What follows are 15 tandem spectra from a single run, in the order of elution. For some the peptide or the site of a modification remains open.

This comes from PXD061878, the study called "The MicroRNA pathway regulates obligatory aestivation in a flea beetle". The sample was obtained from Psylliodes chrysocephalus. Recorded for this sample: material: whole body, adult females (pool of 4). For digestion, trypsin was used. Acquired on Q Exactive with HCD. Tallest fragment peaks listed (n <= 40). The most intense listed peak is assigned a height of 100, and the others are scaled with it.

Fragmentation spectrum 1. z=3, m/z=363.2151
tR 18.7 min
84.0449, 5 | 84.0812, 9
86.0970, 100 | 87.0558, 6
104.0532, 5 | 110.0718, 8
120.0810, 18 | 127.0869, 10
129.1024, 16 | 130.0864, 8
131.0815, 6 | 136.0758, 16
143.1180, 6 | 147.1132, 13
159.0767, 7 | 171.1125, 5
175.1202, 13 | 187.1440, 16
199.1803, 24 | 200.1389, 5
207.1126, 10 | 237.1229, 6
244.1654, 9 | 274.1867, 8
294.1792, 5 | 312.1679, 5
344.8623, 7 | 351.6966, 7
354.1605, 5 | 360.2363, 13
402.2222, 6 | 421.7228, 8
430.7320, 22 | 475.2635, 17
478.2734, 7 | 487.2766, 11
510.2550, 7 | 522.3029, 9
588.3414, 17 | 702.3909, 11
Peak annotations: imm. K-NH3 (84.08), imm. L/I (86.10), imm. N (87.06), internal-GT-CO (131.08), internal-LG-CO (143.12), internal-GT (159.08), internal-LG (171.11), y1 (175.12), a2 (199.18), y6++ (351.70), y3 (360.24), y7++ (402.22), y8-H2O++ (421.72), y8++ (430.73), y4 (475.26), y9-H2O++ (478.27), y9++ (487.28), y5 (588.34), y6 (702.39)
Sequence: ILGTNIDGKR selected as M+1 (high, 99%)
Modifications: none
Monoisotopic mass: 1085.6193 Da
Matched intensity: 61%
From protein: Small ribosomal subunit protein uS13 (PSYICH_LOCUS554, A0A9P0CGF3)

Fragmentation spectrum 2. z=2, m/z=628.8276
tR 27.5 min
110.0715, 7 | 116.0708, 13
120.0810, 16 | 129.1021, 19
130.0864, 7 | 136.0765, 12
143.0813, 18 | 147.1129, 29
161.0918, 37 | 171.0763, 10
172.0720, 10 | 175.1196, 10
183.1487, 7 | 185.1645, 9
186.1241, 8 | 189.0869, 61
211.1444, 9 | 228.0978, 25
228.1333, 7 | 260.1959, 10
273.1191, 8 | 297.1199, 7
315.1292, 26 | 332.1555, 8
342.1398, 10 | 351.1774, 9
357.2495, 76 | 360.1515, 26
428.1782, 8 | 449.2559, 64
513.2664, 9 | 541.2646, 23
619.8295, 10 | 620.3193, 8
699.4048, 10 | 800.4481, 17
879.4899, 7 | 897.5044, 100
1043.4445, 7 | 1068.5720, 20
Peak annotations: y1-H2O (129.10), y1-NH3 (130.09), y1 (147.11), a2 (161.09), b2-H2O (171.08), internal-GN (172.07), internal-IP-CO (183.15), b2 (189.09), internal-IP (211.14), b3-H2O (228.10), internal-NI (228.13), y2 (260.20), internal-TGN (273.12), a4 (332.16), b4-H2O (342.14), y3 (357.25), b4 (360.15), internal-NPTN(deam) (428.18), y8++ (449.26), internal-PTN(deam)NI (541.26), precursor-NH3++ (620.32), y6 (699.40), y7 (800.45), y8-H2O (879.49), y8 (897.50), y10 (1068.57)
Sequence: STGNPTN(deam)NIPIK (low, 50%); or STGNPTNN(deam)IPIK (low, 45%)
The peaks do not settle the modification site.

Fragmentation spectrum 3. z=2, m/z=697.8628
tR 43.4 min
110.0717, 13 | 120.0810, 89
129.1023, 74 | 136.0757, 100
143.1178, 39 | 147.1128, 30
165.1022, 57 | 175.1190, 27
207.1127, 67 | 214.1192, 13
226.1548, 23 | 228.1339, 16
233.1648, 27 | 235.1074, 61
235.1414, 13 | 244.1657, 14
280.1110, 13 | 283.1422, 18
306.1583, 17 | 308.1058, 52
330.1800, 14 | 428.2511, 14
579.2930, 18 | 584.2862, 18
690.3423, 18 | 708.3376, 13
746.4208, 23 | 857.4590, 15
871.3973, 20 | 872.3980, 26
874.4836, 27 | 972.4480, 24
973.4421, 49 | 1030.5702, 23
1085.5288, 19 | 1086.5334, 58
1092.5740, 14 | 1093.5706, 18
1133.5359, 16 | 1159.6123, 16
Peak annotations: y1-H2O (129.10), imm. Y (136.08), y1 (147.11), a2 (207.11), b2 (235.11), internal-VQSL (428.25), y6 (746.42), y7-NH3 (857.46), y7 (874.48), y9 (1030.57), y10 (1159.61)
Sequence: YAEGVQSLNWVK selected as M+1 (fairly high, 85%)
Modifications: none
Monoisotopic mass: 1392.7038 Da
Matched intensity: 37%
From protein: FACT complex subunit (PSYICH_LOCUS9484, A0A9P0CT49)

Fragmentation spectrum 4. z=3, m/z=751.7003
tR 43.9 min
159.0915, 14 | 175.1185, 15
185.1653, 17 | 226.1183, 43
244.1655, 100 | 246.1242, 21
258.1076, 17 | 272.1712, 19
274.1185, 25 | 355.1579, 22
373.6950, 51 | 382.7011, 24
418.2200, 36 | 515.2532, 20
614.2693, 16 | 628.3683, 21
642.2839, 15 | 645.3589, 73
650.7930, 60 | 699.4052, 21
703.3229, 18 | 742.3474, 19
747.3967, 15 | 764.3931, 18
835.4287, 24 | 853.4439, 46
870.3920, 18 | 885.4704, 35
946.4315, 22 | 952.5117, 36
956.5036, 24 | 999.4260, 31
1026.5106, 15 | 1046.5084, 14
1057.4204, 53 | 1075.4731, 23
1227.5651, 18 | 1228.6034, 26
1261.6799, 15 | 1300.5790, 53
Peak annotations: imm. W (159.09), internal-PQ (226.12), y2 (244.17), internal-WS-CO (246.12), internal-QE (258.11), internal-WS (274.12), b7-H2O++ (382.70), b8-H2O++ (418.22), y11-NH3++ (642.28), y11++ (650.79), y6 (703.32), b7-H2O (764.39), b8-H2O (835.43), b8 (853.44), y8 (946.43), b9 (952.51), y9 (1075.47), y11 (1300.58)
Sequence: HTIDITTAVPQEGWSEQDPK selected as M+1 (fairly high, 90%)
Modifications: none
Monoisotopic mass: 2251.0757 Da
Matched intensity: 52%
From protein: glycerol kinase (PSYICH_LOCUS2787, A0A9P0CCL2)

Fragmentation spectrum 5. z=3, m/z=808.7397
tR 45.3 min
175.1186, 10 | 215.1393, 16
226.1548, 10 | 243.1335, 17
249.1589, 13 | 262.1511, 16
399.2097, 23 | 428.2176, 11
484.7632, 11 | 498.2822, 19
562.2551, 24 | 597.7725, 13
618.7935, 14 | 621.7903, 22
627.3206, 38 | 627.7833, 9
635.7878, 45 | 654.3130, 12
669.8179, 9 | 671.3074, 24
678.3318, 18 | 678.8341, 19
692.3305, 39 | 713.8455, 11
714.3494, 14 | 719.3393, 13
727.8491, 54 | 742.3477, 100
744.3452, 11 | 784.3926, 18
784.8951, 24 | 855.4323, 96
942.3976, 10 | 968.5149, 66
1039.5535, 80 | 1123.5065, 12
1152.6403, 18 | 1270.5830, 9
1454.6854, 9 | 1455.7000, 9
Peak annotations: y1 (175.12), a2 (215.14), b2 (243.13), y2 (262.15), y3 (399.21), y7++ (428.22), y8++ (484.76), y4 (498.28), b9++ (562.26), y5 (627.32), b10++ (635.79), b11++ (692.33), b12-NH3++ (719.34), b12++ (727.85), y6 (742.35), b13++ (784.39), b13++ M+1 (784.90), y7 (855.43), y8 (968.51), y9 (1039.55), b9 (1123.51), y10 (1152.64), b12 (1454.69), b12 M+1 (1455.70)
Sequence: IEQHKNDEEFLALIDEVHSR selected as M+2 (high, 99%)
Modifications: none
Monoisotopic mass: 2421.1925 Da
Matched intensity: 78%
From protein: Fatty acid synthase (PSYICH_LOCUS15116, A0A9P0DBQ1)

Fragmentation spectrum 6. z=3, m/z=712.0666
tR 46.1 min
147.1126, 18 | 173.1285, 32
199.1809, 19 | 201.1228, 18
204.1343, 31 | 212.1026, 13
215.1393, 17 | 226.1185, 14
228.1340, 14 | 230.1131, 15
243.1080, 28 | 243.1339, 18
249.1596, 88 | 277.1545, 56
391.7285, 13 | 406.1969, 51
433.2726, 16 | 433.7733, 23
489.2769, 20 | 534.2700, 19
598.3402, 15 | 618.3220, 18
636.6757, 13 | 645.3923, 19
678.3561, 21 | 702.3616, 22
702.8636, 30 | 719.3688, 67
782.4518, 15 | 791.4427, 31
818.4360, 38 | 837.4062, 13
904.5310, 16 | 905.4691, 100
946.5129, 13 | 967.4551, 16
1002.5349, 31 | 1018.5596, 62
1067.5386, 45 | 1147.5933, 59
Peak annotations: y1 (147.11), a2 (199.18), y4-NH3++ (201.12), y2 (204.13), y7++ (391.73), y6 (645.39), b6 (678.36), y7 (782.45), b7 (791.44), b8 (904.53), y9 (1002.53), b9 (1018.56)
Sequence: ILDHQALINIGYHVQTIGK selected as M+1 (high, 99%)
Modifications: none
Monoisotopic mass: 2132.1742 Da
Matched intensity: 25%
From protein: UDP-glucose 6-dehydrogenase (PSYICH_LOCUS4209, A0A9P0CR88)

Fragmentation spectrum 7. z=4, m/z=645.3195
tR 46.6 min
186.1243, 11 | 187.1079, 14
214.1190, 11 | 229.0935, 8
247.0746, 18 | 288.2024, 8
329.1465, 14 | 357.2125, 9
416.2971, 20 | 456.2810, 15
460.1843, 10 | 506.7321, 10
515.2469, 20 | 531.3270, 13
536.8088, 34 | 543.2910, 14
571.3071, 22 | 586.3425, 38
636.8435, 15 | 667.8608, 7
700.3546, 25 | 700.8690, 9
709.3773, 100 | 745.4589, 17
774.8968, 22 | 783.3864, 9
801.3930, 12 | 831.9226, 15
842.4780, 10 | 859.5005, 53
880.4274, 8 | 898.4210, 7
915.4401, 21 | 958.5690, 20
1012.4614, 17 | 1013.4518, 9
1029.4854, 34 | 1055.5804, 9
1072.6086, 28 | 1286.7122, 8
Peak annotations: internal-VN-CO (186.12), internal-VN (214.12), internal-NN (229.09), internal-MD (247.07), y2 (288.20), internal-DVN (329.15), b3 (357.21), y3 (416.30), b4 (456.28), internal-MDVN (460.18), b9-NH3++ (506.73), b9++ (515.25), y4 (531.33), y9++ (536.81), b5 (571.31), y10++ (586.34), b6 (700.35), y12-NH3++ (700.87), y12++ (709.38), y6 (745.46), y13++ (774.90), b7-H2O (783.39), b7 (801.39), y14++ (831.92), y7-NH3 (842.48), y7 (859.50), y15-NH3++ (880.43), b8-NH3 (898.42), b8 (915.44), y8 (958.57), b9-NH3 (1012.46), b9 (1029.49), y9-NH3 (1055.58), y9 (1072.61), y11 (1286.71)
Sequence: KVEVDETNNMMDVNVNTLDKLR selected as M+1 (high, 99%)
Modifications: none
Monoisotopic mass: 2576.2574 Da
Matched intensity: 92%
From protein: Uncharacterized protein (PSYICH_LOCUS1754, A0A9P0CJC7)

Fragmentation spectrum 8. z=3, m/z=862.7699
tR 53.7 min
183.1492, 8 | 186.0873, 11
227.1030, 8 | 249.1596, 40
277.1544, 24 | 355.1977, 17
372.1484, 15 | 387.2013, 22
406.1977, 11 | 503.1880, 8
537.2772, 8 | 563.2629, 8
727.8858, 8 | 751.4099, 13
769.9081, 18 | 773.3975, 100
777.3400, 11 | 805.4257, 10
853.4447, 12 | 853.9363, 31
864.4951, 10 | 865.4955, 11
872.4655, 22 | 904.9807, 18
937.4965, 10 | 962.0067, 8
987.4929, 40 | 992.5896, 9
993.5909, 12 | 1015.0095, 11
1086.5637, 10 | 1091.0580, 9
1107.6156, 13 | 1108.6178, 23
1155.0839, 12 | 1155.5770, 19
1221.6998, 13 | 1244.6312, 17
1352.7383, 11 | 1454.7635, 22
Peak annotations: internal-PE (227.10), a2 (249.16), b2 (277.15), internal-PEK (355.20), internal-EQN (372.15), y6++ (387.20), b3 (406.20), y4 (563.26), y13++ (727.89), y6 (773.40), b6 (777.34), y7 (872.47), y16++ (904.98), y17++ (962.01), y8 (987.49), y9 (1086.56), y20++ (1155.08), y20++ M+1 (1155.58), y11 (1244.63), y13 (1454.76)
Sequence: YLEEQNPEKPIGTVDVPLC(cam)IDR selected as M+1 (high, 99%)
Modifications: carbamidomethylation on C19
Monoisotopic mass: 2584.2843 Da
Matched intensity: 63%
From protein: Glucose-methanol-choline oxidoreductase N-terminal domain-containing protein (PSYICH_LOCUS8905, A0A9P0CX51)

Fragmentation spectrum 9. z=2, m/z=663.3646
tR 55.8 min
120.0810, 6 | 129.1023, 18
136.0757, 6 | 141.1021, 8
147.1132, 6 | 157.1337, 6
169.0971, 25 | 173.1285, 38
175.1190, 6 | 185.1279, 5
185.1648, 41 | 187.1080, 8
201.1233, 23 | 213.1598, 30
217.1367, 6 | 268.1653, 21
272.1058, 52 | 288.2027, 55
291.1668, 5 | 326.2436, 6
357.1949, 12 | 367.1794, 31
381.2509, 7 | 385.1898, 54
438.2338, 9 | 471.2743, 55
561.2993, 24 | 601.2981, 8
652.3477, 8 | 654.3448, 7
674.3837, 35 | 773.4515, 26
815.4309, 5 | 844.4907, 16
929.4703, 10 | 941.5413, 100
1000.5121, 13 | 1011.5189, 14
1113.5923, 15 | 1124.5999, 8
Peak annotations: y1-H2O (129.10), imm. Y (136.08), y1 (147.11), a2 (173.13), b2 (201.12)
Sequence: SIIGNTLSDLYK selected as M+2 (very low, 25%)

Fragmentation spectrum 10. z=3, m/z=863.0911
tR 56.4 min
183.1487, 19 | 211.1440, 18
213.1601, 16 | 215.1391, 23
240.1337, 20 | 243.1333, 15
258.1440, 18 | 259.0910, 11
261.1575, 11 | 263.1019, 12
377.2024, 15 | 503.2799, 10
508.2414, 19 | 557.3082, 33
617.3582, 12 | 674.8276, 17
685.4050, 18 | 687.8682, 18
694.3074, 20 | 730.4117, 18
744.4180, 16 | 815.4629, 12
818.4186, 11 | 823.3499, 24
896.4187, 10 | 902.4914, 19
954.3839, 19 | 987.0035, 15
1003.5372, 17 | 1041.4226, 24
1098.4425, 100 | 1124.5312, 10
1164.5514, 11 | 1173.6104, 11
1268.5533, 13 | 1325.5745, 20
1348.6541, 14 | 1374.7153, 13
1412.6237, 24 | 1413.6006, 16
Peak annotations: internal-PI-CO (183.15), internal-PI (211.14), b2-H2O (240.13), b2 (258.14), y3 (377.20), y4 (508.24), b4 (557.31), b5 (685.41), b12++ (687.87), y6 (694.31), b13++ (744.42), y7 (823.35), y8 (954.38), y9 (1041.42), y10 (1098.44), y21++ (1164.55), y12 (1268.55), y13 (1325.57), b12 (1374.72), y14 (1412.62)
Sequence: KEWIKPIMFSGGIGSMEADMTEK selected as M+2 (high, 99%)
Modifications: none
Monoisotopic mass: 2584.2376 Da
Matched intensity: 62%
From protein: Phosphoribosylformylglycinamidine synthase (PSYICH_LOCUS4758, A0A9P0CKA6)

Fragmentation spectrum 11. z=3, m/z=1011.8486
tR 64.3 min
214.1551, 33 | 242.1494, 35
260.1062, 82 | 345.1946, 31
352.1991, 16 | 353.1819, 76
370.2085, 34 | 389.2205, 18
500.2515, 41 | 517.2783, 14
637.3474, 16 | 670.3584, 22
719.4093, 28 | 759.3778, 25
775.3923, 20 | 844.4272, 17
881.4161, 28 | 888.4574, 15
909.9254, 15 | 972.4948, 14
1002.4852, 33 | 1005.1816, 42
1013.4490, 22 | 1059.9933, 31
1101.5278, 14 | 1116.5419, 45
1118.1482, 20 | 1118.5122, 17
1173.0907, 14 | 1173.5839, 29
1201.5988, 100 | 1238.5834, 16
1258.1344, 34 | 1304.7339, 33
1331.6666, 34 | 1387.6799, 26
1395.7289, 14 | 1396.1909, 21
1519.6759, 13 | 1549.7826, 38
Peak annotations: a2 (214.16), b2 (242.15), b3-H2O (352.20), b3-NH3 (353.18), b3 (370.21), internal-LQF (389.22), b4-NH3 (500.25), b4 (517.28), b6-NH3 (670.36), y13++ (775.39), y7 (844.43), b16-H2O++ (888.46), y8 (972.49), y17++ (1002.49), precursor-H2O+++ (1005.18), y18++ (1059.99), y9 (1101.53), y19++ (1116.54), y20++ (1173.09), y20++ M+1 (1173.58), y21++ (1201.60), y10 (1238.58), y22++ (1258.13), y23++ (1331.67), y13 (1549.78)
Sequence: QLQFLGLLDTESHPTLHEQGPEVTWR selected as M+2 (high, 99%)
Modifications: none
Monoisotopic mass: 3030.5199 Da
Matched intensity: 67%
From protein: Saccharopine dehydrogenase (NAD(+), L-glutamate-forming) (PSYICH_LOCUS3870, A0A9P0CQT4)

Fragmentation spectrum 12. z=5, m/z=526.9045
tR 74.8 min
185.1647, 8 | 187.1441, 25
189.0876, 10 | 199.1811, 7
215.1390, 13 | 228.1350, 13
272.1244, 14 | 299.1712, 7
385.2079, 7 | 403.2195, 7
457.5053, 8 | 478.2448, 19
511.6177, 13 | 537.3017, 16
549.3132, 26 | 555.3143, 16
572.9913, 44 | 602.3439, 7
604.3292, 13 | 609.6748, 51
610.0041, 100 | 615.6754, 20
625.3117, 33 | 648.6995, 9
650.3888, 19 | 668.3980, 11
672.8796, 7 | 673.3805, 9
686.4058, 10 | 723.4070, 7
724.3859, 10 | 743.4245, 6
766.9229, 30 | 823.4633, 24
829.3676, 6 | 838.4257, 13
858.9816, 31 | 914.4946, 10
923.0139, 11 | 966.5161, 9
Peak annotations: internal-TL-CO (187.14), b2 (189.09), internal-TL (215.14), internal-VQ (228.14), b3-H2O (272.12), internal-VQA (299.17), b4-H2O (385.21), b4 (403.22), y4 (478.24), y13+++ (511.62), y14+++ (549.31), b6-H2O (555.31), y15+++ (572.99), y16+++ (615.68), y5 (625.31), y17+++ (648.70), b7-H2O (668.40), y11++ (672.88), y11++ M+1 (673.38), b7 (686.41), y12++ (723.41), y6 (724.39), y13++ (766.92), y14++ (823.46), y7 (838.43), y15++ (858.98), y16-NH3++ (914.49), y16++ (923.01), y8 (966.52)
Sequence: STTLLGLVQALSTHLKKNVFATMR selected as M+1 (high, 99%)
Modifications: none
Monoisotopic mass: 2628.4785 Da
Matched intensity: 65%
From protein: C-1-tetrahydrofolate synthase, cytoplasmic (PSYICH_LOCUS15104, A0A9P0GLG2)

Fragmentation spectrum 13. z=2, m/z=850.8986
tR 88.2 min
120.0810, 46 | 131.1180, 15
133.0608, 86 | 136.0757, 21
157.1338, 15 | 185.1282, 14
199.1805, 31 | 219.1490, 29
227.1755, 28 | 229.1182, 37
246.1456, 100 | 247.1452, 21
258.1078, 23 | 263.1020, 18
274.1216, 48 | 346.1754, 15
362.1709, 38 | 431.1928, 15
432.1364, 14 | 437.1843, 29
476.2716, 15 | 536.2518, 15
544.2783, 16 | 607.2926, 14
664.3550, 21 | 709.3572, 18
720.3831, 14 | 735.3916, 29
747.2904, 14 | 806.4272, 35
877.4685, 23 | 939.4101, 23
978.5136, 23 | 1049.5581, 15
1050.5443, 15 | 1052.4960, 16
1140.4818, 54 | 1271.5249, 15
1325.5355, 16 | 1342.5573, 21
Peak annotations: imm. F (120.08), y1 (133.06), internal-AL-CO (157.13), internal-AL (185.13), internal-LL-CO (199.18), a2 (219.15), internal-LL (227.18), y2-NH3 (229.12), y2 (246.15), b2 (247.15), internal-FD (263.10), b3 (362.17), internal-DMAL (431.19), internal-SNDD (432.14), y5-NH3 (544.28), b6 (709.36), b10 (1140.48), b11 (1271.52), b12-NH3 (1325.54), b12 (1342.56)
Sequence: VFDFSLSNDDMALLN (high, 99%)
Modifications: none
Monoisotopic mass: 1699.7763 Da
Matched intensity: 60%
From protein: NADP-dependent oxidoreductase domain-containing protein (PSYICH_LOCUS6027, A0A9P0CJZ4)

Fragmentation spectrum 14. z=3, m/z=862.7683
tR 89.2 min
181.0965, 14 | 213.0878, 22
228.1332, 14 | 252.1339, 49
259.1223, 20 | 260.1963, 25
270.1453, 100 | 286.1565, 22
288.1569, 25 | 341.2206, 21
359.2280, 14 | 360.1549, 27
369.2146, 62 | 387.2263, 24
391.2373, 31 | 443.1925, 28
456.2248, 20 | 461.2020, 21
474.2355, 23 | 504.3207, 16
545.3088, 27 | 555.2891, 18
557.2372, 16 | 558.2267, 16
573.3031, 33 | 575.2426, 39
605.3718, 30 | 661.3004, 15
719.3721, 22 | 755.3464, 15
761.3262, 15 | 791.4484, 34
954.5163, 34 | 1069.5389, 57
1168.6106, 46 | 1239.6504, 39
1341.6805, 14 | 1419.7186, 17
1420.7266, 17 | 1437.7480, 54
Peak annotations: internal-PD (213.09), y2 (260.20), b3-H2O (270.15), internal-VW (286.16), b3 (288.16), a4 (359.23), internal-PDF (360.15), b4-H2O (369.21), b4 (387.23), y3 (391.24), internal-PDFT (461.20), internal-STVW (474.24), y4 (504.32), a5 (545.31), b5-H2O (555.29), b5 (573.30), internal-PDFTN (575.24), y5 (605.37), y12++ (719.37), y6 (791.45), y7 (954.52), y8 (1069.54), y9 (1168.61), y10 (1239.65), y12-H2O (1419.72), y12-NH3 (1420.73), y12 (1437.75)
Sequence: VSTVWPDFTNPTAVDYWTLMLK selected as M+2 (high, 98%)
Modifications: none
Monoisotopic mass: 2583.2719 Da
Matched intensity: 77%
From protein: P-type domain-containing protein (PSYICH_LOCUS518, A0A9P0G2X7)

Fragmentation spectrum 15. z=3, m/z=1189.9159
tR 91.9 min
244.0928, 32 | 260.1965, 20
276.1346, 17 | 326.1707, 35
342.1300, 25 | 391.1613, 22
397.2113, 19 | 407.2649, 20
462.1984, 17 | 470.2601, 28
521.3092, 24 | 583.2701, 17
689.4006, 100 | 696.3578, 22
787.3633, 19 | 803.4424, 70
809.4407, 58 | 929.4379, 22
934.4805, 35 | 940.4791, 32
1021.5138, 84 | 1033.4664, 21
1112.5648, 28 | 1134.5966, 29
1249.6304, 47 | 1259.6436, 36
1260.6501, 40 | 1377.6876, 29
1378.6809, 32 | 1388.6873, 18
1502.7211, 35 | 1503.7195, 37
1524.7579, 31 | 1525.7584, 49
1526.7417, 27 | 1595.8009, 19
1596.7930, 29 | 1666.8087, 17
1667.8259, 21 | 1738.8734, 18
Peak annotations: internal-QD (244.09), y2 (260.20), internal-FQ (276.13), internal-PEV (326.17), internal-DPE (342.13), internal-FQD (391.16), internal-PEVA (397.21), y3 (407.26), internal-AFQD (462.20), b4 (470.26), y4 (521.31), y6 (689.40), b6 (696.36), y7 (803.44), b7 (809.44), y8 (934.48), b8 (940.48), y9 (1021.51), b10 (1112.56), y10 (1134.60), y11 (1249.63), b11 (1259.64), b11 M+1 (1260.65), y12 (1377.69), y12 M+1 (1378.68), b13 (1502.72), b13 M+1 (1503.72), y13 (1524.76), y13 M+1 (1525.76), y14 (1595.80), y14 M+1 (1596.79), y15 (1666.81), y15 M+1 (1667.83)
Sequence: LLQDPEIMTAFQDPEVAAAFQDISMNPANFIK selected as M+3 (low, 60%); or LLQDPEIMTAFQ(deam)DPEVAAAFQDISMNPANFIK selected as M+2 (very low, 20%); or LLQDPEIMTAFQDPEVAAAFQ(deam)DISMNPANFIK selected as M+2 (very low, 15%)
The 1 Da shift has two readings: isotope or deamidation.
From protein: STI1 domain-containing protein (PSYICH_LOCUS5181, A0A9P0CQ41)